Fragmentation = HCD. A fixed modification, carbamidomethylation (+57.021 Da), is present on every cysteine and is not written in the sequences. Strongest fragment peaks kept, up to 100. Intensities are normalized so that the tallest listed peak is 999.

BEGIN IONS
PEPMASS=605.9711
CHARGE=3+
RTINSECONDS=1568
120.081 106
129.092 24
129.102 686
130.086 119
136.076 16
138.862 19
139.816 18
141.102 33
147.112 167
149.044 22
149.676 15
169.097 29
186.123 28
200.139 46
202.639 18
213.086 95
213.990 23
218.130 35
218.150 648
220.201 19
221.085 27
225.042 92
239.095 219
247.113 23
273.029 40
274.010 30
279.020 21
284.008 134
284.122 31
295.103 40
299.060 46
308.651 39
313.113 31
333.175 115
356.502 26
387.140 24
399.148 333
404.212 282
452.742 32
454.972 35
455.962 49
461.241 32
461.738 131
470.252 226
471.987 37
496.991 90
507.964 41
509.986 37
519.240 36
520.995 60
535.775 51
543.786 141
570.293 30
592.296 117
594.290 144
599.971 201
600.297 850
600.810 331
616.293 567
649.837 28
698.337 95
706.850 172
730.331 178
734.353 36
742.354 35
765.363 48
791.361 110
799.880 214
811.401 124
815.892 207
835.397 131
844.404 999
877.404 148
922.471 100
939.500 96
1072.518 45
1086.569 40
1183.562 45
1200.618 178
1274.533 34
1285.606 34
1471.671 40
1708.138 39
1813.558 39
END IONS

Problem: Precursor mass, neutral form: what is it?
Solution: The expression (m/z − 1.00728) × 3 evaluates to 1814.891 Da.

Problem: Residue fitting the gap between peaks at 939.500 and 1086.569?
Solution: It works out to 147.069, which fits phenylalanine (F) (residue mass 147.068).

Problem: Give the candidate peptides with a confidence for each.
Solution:
#1 KGTVRPANDFNPDADAK: 0.99

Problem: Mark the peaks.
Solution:
147.112: y1
218.150: y2
333.175: y3
404.212: y4
519.240: y5
616.293: y6
308.651: y6++
730.331: y7
877.404: y8
765.363: y14++
815.892: y15++
844.404: y16++
186.123: b2
939.500: b9
470.252: b9++
1086.569: b10
543.786: b10++
1200.618: b11
600.810: b11++
706.850: b13++
742.354: b14++
799.880: b15++
835.397: b16++
129.102: y1-H2O
130.086: y1-NH3
200.139: y2-H2O
169.097: b2-NH3
922.471: b9-NH3
461.241: b9-H2O++
461.738: b9-NH3++
592.296: b11-NH3++
698.337: b13-NH3++
791.361: b15-NH3++
599.971: p-H2O+++
600.297: p-NH3+++
213.086: internal PD
284.122: internal PDA
399.148: internal PDAD
120.081: F immonium

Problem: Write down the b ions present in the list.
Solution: b2, b9, b10, b11, b13, b14, b15 and b16.